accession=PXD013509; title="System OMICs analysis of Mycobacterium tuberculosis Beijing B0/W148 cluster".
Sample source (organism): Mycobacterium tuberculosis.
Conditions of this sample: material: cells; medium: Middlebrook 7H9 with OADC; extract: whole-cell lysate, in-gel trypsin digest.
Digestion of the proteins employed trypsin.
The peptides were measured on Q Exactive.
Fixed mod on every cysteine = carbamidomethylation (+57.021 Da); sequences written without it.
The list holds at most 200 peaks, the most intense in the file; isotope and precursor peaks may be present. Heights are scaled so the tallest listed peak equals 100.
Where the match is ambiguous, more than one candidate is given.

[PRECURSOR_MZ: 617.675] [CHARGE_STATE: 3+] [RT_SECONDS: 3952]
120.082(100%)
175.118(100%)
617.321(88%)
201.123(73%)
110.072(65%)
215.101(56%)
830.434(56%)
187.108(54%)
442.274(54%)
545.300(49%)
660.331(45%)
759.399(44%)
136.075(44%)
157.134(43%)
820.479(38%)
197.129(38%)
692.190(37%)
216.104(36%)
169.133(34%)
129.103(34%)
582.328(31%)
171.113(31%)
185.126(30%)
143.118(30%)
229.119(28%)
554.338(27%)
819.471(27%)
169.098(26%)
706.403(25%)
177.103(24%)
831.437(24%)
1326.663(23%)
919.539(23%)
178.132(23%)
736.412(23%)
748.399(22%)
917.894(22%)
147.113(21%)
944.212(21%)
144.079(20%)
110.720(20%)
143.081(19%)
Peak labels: 175.118 y1 +R, 545.300 y4 +ELQ, 660.331 y5 +D, 759.399 y6 +V, 830.434 y7 +A, 185.126 b2 +AI, 582.328 b5 +FHL, 736.412 b7 +PG, 157.134 a2, 110.072 imm H, 120.082 imm F, 831.437 y7 13C
Possible identities: {"AIFHLPGLTAAVDELQR": "fairly confident, 90%"}
Elemental formula: C84H135N23O24
Intensity explained: 37%
Source protein: Formyltetrahydrofolate deformylase (purU, P9WHM3)
Taxon: Mycobacterium tuberculosis
Neutral mass: 1850.003 Da
Order not shown by the fragments: A1-I2, F3-L5, P6-G7, L8-A10, E14-Q16